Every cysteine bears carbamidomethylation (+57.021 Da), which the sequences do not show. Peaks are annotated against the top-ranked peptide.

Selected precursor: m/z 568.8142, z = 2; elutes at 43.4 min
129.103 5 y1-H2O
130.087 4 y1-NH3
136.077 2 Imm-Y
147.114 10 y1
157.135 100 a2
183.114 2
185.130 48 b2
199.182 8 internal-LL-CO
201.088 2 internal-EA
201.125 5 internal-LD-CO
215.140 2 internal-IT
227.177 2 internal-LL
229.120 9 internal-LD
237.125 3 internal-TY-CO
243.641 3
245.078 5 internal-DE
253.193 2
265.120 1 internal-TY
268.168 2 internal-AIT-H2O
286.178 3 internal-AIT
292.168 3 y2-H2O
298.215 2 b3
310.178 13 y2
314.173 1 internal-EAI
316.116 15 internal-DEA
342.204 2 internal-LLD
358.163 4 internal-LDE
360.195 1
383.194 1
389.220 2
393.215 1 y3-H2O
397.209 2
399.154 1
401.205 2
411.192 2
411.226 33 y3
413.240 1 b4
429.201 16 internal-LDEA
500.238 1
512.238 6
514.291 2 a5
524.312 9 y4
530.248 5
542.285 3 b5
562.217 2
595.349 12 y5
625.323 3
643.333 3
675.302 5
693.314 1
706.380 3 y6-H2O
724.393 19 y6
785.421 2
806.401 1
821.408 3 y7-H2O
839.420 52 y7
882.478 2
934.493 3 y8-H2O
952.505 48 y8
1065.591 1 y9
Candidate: ALLDEAITYK (prob. 99%)
Chemical formula: C52H85N11O17; Mass error: +1.2 ppm; Bonds covered: 9 of 9; Precursor neutral mass: 1135.614 Da; Residues whose order the peaks leave open: none

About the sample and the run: Sample organism: Trichoplusia ni. Experimental condition: strain: High Five cells; material: purified recombinant human UBR4/KCMF1/CALM1 complex with copurified insect proteins; extract: HisTrap affinity and size-exclusion purification. The protease here was trypsin. Spectra from Orbitrap Exploris 480, fragmentation method HCD.